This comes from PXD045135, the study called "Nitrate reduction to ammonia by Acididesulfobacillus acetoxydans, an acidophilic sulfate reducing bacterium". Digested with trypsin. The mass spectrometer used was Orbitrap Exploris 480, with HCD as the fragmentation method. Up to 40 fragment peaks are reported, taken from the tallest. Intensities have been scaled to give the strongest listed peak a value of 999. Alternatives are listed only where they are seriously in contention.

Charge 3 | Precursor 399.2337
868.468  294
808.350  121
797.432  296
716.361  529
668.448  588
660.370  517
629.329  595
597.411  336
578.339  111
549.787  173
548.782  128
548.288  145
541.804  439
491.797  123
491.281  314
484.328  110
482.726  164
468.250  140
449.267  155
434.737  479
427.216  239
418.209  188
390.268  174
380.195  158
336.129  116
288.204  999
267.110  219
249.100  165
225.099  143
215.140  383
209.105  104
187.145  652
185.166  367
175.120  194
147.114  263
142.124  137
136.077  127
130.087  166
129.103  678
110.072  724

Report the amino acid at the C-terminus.
K (lysine).

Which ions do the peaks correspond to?
y1+	147.114
y6+	660.370
y7+	797.432
y8+	868.468
y8++	434.737
y9++	491.281
y10++	541.804
b2+	215.140
y1-H2O+	129.103
y1-NH3+	130.087
a2+	187.145
imm. H	110.072

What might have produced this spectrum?
* LTLAHSQQGLK (very strong)

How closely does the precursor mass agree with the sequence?
Taking 399.2313 as the calculated m/z, the error equals +6.0 ppm.

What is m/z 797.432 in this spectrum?
The signal at m/z 797.432 is annotated y7+: the last 7 residues (HSQQGLK), charge 1+.